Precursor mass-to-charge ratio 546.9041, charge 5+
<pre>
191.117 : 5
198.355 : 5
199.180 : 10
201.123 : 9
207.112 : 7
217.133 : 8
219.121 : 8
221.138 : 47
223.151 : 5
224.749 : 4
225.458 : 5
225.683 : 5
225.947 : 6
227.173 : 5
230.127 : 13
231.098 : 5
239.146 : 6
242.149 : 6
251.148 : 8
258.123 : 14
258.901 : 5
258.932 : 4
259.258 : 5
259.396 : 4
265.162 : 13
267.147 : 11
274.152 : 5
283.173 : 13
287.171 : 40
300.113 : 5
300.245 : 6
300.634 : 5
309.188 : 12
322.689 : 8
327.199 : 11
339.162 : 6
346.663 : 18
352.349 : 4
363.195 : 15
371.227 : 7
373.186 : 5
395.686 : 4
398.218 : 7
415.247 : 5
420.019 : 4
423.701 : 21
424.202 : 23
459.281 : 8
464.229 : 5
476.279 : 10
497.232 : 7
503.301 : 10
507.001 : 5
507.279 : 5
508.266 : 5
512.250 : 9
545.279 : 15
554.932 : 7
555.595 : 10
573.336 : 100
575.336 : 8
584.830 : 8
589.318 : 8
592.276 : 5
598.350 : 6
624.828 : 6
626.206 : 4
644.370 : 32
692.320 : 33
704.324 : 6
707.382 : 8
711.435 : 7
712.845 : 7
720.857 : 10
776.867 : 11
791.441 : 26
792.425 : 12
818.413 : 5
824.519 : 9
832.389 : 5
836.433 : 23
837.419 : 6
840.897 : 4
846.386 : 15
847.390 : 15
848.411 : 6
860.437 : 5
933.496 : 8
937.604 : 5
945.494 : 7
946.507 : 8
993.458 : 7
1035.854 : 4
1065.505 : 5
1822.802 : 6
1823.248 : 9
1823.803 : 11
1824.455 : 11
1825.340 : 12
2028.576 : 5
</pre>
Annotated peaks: 776.867 is y_12^2+; 824.519 is b_8; 712.845 is y_11^2+; 711.435 is b_7; 704.324 is y_11-NH3^2+; 598.350 is b_6; 832.389 is y_13-NH3^2+; 592.276 is y_9^2+; 937.604 is b_9; 840.897 is y_13^2+
Candidates: {"KGLLGELILLQQQIQEHEEEARR": "90%"}
PTMs: none
Precursor error: +0.6 ppm
Explained intensity: 6%
Backbone bonds with an ion: 8 of 22
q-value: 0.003
Measured neutral mass: 2729.484 Da
Residues the ladder does not order: K1-E6, Q13-I14, Q15-R23

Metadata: The sample was obtained from Homo sapiens. Sample conditions: strain: HEK293; material: cell lysate; extract: GFP-Trap affinity pull-down. The protease used was trypsin. These are HCD spectra acquired on Q Exactive HF-X.